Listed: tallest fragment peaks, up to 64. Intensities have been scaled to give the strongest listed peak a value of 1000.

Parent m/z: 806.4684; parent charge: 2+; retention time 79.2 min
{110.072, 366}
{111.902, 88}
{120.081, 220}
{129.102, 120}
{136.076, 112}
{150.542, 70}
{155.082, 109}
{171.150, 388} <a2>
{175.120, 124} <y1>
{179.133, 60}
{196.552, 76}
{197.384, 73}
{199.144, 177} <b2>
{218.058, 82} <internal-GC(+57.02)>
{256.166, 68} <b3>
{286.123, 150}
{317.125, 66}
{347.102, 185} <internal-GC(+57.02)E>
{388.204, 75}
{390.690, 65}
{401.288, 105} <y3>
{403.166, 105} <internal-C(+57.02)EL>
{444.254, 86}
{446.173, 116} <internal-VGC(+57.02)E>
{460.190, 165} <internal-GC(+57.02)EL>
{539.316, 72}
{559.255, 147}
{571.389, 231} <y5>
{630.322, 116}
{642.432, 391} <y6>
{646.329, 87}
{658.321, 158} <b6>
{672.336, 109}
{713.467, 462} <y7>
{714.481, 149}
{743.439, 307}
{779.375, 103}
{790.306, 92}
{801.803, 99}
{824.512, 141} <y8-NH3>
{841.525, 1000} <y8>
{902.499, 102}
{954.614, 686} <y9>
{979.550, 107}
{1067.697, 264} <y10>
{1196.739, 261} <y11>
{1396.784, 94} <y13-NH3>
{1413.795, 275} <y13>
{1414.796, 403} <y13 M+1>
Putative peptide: VVGC(+57.02)ELIQAAGILLR
Assignment confidence: 0.99
PTMs: carbamidomethylation on C4
Chemical formula: C71H126N20O20S
Calculated mass: 1610.9178 Da
Mass error: +2.8 ppm
Share of listed intensity explained: 65%
Bond coverage: 11 of 14
Species: Homo sapiens
Residues whose order the peaks leave open: G11-I12

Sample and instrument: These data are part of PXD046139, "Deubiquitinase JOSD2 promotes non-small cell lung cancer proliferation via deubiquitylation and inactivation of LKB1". Sample from Homo sapiens. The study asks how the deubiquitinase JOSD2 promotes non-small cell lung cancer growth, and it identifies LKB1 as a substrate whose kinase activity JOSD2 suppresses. Conditions of this sample: material: cell lysate affinity pull-down. Digest: trypsin. Fragmentation: HCD; instrument: Q Exactive Plus.